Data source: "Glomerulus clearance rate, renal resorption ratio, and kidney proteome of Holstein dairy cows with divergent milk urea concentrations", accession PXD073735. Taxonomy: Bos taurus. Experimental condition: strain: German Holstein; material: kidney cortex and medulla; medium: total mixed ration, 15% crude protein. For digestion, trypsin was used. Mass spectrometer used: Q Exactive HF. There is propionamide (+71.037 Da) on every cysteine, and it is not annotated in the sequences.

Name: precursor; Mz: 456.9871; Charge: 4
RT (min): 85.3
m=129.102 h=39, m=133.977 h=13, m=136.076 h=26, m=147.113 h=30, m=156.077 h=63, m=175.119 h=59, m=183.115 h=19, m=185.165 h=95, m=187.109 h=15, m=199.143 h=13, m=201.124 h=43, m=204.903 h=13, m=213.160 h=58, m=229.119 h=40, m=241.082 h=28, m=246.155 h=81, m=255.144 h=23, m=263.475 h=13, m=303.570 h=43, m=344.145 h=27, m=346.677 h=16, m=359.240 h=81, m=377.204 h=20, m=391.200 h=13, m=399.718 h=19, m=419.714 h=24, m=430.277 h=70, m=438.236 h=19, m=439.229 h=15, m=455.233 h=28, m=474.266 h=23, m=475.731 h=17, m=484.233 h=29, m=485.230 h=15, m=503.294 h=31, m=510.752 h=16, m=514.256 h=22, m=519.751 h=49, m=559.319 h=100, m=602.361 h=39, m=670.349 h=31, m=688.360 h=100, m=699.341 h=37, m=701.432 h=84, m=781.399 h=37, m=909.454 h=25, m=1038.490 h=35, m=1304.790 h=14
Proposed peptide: APGGHFTLQEVEEALAR (secure)
Chemical formula: C80H125N23O26; Mass error: +1.5 ppm; Share of listed intensity explained: 48%; Bonds covered: 10 of 16; Protein: Alanine--glyoxylate aminotransferase (AGXT, A7MBF1); Protein positions: 151-167
What each peak is:
y1+ 175.119
int EV-CO 201.124
int EV 229.119
y2+ 246.155
y3+ 359.240
b8++ 391.200
y4+ 430.277
y16++++ 439.229
b9++ 455.233
b10-H2O++ 510.752
y9-NH3++ 514.256
b10++ 519.751
y5+ 559.319
y6-H2O+ 670.349
y6+ 688.360
b8+ 781.399
b9+ 909.454
b10+ 1038.490